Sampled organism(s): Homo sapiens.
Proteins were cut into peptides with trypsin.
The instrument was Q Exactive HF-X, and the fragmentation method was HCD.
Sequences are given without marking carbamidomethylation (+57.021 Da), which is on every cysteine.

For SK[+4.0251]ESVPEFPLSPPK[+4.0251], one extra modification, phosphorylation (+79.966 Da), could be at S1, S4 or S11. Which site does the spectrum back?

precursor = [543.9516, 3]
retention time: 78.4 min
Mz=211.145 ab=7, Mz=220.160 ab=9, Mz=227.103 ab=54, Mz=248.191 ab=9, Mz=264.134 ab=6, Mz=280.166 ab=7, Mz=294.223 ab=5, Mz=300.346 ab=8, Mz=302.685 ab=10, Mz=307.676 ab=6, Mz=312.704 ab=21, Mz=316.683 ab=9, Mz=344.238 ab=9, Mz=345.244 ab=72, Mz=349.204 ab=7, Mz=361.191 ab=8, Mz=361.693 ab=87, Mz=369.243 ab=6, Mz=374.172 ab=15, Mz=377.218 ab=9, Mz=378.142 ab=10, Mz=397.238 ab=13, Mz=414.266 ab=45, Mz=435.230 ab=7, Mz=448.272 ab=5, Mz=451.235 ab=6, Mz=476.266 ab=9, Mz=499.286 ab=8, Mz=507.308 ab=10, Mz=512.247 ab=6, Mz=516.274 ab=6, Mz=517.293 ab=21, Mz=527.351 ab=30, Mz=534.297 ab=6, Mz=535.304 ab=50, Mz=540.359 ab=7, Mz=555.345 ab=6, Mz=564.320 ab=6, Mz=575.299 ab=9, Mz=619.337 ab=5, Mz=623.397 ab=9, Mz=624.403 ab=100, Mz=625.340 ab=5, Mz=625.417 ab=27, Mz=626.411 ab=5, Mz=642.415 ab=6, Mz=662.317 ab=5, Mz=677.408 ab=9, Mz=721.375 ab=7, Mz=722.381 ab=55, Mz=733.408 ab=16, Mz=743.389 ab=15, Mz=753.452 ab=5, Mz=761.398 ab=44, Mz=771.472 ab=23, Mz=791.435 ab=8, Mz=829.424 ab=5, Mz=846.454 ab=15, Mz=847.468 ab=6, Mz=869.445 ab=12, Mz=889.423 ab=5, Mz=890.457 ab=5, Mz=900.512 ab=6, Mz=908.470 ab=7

Supporting ion data: y6(2+) at 361.693, b5 at 535.304 and y6 at 722.381. Fit: S11, not S4. For y6(2+) at 361.693, b5 at 535.304 and y6 at 722.381, S11 gives a match and placement on S1 gives none. Site = S11; peptide = SK[+4.0251]ESVPEFPLS[+79.9663]PPK[+4.0251].

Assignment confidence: 0.99
Assigned peaks: 211.145 = int PL, 220.160 = b2, 227.103 = int PE, 248.191 = y2, 307.676 = b6-H2O(2+), 312.704 = y6-H3PO4(2+), 316.683 = b6(2+), 345.244 = y3, 349.204 = b3, 361.693 = y6(2+), 374.172 = int PEF, 378.142 = int PLS[+79.9663], 414.266 = y4-H3PO4, 435.230 = y7(2+), 448.272 = int K[+4.0251]ESV, 499.286 = y9-H3PO4(2+), 507.308 = a5, 512.247 = y4, 517.293 = b5-H2O, 527.351 = y5-H3PO4, 535.304 = b5, 624.403 = y6-H3PO4, 722.381 = y6, 733.408 = a7, 743.389 = b7-H2O, 761.398 = b7, 771.472 = y7-H3PO4, 869.445 = y7, 890.457 = b8-H2O, 900.512 = y8-H3PO4, 908.470 = b8